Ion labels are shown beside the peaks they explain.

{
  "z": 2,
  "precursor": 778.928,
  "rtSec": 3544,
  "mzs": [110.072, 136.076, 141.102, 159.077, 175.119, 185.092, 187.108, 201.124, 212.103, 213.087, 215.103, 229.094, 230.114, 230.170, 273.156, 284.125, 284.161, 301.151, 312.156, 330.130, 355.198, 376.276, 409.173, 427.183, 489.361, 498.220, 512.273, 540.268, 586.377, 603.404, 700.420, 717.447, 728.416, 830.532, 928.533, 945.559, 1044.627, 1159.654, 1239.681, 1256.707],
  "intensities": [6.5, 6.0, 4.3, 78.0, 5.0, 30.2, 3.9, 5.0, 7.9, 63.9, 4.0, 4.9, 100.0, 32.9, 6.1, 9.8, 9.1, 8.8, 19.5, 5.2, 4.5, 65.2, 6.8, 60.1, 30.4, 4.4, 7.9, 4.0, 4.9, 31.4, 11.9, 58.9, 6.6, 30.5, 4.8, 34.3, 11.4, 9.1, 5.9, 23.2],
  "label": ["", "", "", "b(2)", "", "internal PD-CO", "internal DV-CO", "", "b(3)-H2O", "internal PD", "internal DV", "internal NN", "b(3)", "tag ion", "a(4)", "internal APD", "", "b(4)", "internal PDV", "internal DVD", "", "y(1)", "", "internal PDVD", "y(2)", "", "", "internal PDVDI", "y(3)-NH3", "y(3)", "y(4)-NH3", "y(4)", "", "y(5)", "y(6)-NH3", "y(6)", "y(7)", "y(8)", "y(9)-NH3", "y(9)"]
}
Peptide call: TGAAPDVDINNIK[TMT6plex]
Estimated confidence: confident
Competing matches: n/a
PTMs: a TMT 6/10/11-plex tag on K13
Molecular formula: C64[13C]4H114N17[15N]O23
Theoretical neutral mass: 1555.8409 Da
Matched intensity: 92%
Protein: transketolase (Tkt, Q9VHN7)
Position in protein: 294-306
Species: Drosophila melanogaster
Order taken from the database: T1-G2

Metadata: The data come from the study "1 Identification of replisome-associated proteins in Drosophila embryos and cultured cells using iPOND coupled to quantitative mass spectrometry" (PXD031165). Sample organism: Drosophila melanogaster. Cleavage enzyme: trypsin. The experiment used HCD for fragmentation.